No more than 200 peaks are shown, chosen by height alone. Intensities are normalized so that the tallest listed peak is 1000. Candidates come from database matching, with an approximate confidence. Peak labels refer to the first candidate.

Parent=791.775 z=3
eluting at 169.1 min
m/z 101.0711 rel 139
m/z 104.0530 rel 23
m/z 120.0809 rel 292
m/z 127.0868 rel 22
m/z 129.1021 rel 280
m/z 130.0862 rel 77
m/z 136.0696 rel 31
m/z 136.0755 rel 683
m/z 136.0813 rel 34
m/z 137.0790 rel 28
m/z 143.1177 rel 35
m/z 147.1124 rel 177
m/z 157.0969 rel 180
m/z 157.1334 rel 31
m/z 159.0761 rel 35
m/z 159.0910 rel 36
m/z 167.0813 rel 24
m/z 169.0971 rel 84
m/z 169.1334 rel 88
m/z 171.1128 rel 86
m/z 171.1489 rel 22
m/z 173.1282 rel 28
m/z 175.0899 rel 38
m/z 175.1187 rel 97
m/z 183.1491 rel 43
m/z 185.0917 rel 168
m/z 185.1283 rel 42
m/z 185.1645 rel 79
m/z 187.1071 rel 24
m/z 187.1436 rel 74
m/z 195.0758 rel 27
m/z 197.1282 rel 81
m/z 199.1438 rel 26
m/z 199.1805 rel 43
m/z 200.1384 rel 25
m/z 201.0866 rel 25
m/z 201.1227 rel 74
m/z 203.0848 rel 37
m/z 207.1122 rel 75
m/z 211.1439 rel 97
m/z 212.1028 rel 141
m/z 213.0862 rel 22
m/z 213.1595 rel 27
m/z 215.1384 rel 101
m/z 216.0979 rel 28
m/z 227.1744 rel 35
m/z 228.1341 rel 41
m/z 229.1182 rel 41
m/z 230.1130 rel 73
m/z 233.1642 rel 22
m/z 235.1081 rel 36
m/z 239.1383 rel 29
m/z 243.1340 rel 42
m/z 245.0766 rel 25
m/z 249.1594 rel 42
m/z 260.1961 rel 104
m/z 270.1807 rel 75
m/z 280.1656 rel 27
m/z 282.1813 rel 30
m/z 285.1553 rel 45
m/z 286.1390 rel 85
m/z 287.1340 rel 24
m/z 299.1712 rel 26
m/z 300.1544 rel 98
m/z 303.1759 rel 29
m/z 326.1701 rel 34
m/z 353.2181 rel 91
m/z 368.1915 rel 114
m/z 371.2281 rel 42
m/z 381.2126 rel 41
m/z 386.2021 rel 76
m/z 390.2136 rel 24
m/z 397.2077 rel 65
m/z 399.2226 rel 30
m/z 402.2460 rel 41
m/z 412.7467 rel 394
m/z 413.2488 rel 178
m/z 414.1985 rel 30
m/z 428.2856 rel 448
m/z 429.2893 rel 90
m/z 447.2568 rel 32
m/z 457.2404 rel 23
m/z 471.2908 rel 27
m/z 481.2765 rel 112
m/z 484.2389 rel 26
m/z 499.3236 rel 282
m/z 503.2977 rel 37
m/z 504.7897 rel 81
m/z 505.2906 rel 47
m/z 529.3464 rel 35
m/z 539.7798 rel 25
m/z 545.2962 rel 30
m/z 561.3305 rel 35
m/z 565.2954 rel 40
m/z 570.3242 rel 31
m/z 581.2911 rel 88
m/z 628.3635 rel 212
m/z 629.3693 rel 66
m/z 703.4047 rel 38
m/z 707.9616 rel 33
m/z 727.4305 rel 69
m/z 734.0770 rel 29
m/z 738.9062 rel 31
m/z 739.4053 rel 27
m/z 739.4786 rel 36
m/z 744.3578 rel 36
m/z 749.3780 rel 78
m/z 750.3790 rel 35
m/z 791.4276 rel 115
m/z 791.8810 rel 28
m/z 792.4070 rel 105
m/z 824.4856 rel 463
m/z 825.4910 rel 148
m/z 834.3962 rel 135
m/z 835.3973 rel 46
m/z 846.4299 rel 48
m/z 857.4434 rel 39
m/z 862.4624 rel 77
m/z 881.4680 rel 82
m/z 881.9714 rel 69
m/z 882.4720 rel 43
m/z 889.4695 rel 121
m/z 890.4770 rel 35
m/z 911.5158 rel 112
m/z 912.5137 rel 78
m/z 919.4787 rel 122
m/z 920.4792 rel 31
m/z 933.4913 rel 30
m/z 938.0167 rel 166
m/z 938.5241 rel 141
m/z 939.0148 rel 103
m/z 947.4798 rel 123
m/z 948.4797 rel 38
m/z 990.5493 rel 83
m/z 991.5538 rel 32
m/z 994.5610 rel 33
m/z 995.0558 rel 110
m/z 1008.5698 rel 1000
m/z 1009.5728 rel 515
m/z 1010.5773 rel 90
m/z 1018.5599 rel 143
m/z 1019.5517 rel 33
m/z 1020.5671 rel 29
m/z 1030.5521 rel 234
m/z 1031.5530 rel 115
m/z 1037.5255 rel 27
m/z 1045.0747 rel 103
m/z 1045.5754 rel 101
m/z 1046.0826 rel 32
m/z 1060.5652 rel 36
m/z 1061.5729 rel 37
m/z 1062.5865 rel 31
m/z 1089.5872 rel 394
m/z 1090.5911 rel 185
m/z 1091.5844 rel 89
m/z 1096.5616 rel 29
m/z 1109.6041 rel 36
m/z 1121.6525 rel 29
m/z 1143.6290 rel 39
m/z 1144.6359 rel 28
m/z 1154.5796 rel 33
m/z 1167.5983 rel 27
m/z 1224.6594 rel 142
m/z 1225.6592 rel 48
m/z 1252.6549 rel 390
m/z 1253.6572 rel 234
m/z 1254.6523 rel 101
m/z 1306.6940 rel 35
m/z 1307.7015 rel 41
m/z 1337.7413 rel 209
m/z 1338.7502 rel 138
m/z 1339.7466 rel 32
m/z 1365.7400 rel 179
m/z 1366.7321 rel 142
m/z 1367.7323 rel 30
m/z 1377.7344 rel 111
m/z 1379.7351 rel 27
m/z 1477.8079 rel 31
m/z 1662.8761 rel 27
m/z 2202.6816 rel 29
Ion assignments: y1 147.11 | y2 260.20 | y4 428.29 | y5 499.32 | y6 628.36 | y7 727.43 | y8 824.49 | y8++ 412.75 | y9 911.52 | y10 1008.57 | y10++ 504.79 | y11 1121.65 | y11++ 561.33 | y17++ 881.47 | y18++ 938.02 | y19++ 994.56 | y20++ 1045.07 | b2 157.10 | b3 285.16 | b4 386.20 | b7 749.38 | b9 919.48 | b10 1018.56 | b11 1089.59 | b12 1252.65 | b13 1365.74 | y1-NH3 130.09 | y9-H2O++ 447.26 | y10-H2O 990.55 | y13-H2O 1337.74 | b4-H2O 368.19 | b5-H2O 481.28 | a2 129.10 | a12 1224.66 | internal-AV-CO 143.12 | internal-AI-CO 157.13 | internal-PS-H2O 167.08 | internal-AP 169.10 | internal-PV-CO 169.13 | internal-AV 171.11 | internal-VV-CO 171.15 | internal-LP-CO 183.15 | internal-PS 185.09 | internal-AI 185.13 | internal-TL-CO 187.14 | internal-PV 197.13 | internal-VV 199.14 | internal-LL-CO 199.18 | internal-VQ-CO 200.14 | internal-EA 201.09 | internal-VE-CO 201.12 | internal-AY-CO 207.11 | internal-LP 211.14 | internal-QT-H2O 212.10 | internal-TL 215.14 | internal-LL 227.17 | internal-VQ 228.13 | internal-VE 229.12 | internal-QT 230.11 | internal-AY 235.11 | internal-AVV 270.18 | internal-PAI 282.18 | internal-VEA 300.15 | internal-PVE 326.17 | internal-APAI 353.22 | internal-PSPV 381.21 | internal-PVEA 397.21 | internal-PVEAPA 565.30 | internal-PSPVEA 581.29 | imm. Q 101.07 | imm. Y 136.08 | imm. Y M+1 137.08 | y8++ M+1 413.25 | y4 M+1 429.29 | y10++ M+1 505.29 | y6 M+1 629.37 | b7 M+1 750.38 | y8 M+1 825.49 | y17++ M+1 881.97 | y17++ M+2 882.47 | y9 M+1 912.51 | b9 M+1 920.48 | y18++ M+1 938.52 | y10-H2O M+1 991.55 | y10 M+1 1009.57 | y10 M+2 1010.58 | y20++ M+1 1045.58 | y20++ M+2 1046.08 | b11 M+1 1090.59 | a12 M+1 1225.66 | b12 M+1 1253.66 | b12 M+2 1254.65 | y13-H2O M+1 1338.75 | y13-H2O M+2 1339.75 | b13 M+1 1366.73 | b13 M+2 1367.73
Best match: GVQTLLDAVVAYLPSPVEAPAIK with a sodium ion in place of a proton (+21.982 Da) (unlocalised)
Est. probability: 90%
Next best: nothing close

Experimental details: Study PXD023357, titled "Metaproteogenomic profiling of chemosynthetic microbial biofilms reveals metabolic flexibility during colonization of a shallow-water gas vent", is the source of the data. Experimental condition: organism: microbial mat metagenome (Epsilon- and Gammaproteobacteria); material: filamentous microbial biofilm; setting: shallow-water marine gas vent, about 3 m depth; extract: total protein, Laemmli buffer and urea, in-gel trypsin digest; method: label-free nanoLC-MS/MS, C18, Q Exactive HF, data-dependent acquisition. Digestion protease: trypsin.